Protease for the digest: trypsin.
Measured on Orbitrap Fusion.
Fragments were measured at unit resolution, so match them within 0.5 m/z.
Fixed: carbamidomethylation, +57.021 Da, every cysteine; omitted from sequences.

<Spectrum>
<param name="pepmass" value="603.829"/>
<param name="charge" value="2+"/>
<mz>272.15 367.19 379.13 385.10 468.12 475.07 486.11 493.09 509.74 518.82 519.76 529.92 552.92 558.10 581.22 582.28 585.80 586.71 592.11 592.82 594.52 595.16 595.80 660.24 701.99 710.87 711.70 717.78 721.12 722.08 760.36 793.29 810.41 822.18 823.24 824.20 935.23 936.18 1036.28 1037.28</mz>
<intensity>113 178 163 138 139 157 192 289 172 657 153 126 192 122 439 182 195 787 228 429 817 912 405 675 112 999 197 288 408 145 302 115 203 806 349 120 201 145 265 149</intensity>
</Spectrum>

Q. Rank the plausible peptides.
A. AVTITLDNGFR
P(correct): 99%

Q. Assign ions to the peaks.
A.
y3: 379.13
b4: 385.10
b5-H2O or y8^2: 468.12
y4-H2O: 475.07
b5: 486.11
y4: 493.09
y9-H2O^2: 509.74
y9^2: 518.82
b6-H2O: 581.22
b6-H2O M+1: 582.28
precursor-H2O^2: 595.16
y6: 721.12
y6 M+1: 722.08
y7: 822.18
y7 M+1: 823.24
y8: 935.23
y8 M+1: 936.18
y9: 1036.28
y9 M+1: 1037.28